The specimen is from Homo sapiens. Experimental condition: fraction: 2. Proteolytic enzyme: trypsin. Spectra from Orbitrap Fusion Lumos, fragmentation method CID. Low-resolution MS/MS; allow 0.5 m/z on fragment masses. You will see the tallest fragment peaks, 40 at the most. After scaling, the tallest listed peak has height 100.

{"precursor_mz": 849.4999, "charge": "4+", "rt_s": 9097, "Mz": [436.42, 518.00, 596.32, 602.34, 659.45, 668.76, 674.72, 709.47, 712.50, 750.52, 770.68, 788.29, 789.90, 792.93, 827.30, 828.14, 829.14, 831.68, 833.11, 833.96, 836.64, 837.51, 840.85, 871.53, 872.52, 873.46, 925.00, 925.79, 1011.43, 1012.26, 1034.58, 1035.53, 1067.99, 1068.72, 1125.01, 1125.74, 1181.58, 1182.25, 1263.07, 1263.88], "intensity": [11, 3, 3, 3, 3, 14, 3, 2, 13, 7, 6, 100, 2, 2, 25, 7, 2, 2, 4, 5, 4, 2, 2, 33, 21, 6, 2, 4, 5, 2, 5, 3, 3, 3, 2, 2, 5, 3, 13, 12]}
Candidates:
1. [TMT6plex]-GILQLDK[TMT6plex]VDVIPVTAINLYPDGPEK[TMT6plex] (confidence 99%)
PTMs: a TMT 6/10/11-plex tag on the N-terminus, a TMT 6/10/11-plex tag on K7 and a TMT 6/10/11-plex tag on K25; Monoisotopic mass: 3393.9732 Da; Mass error: -0.8 ppm; Explained intensity: 39%; Bonds covered: 8 of 24; Source protein: Glycoprotein integral membrane protein 1 (GINM1, Q9NU53); Residues the ladder does not order: G1-V10, P12-A15, N17-L18, P20-D21, P23-K25
Fragment assignments: y6++ 436.42, y7++ 518.00, y3 602.34, y4 659.45, b10++ 770.68, b11++ 827.30, y6 871.53, y6 iso1 872.52, b15++ 1011.43, y7 1034.58, b16++ 1067.99, b18++ 1181.58, b19++ 1263.07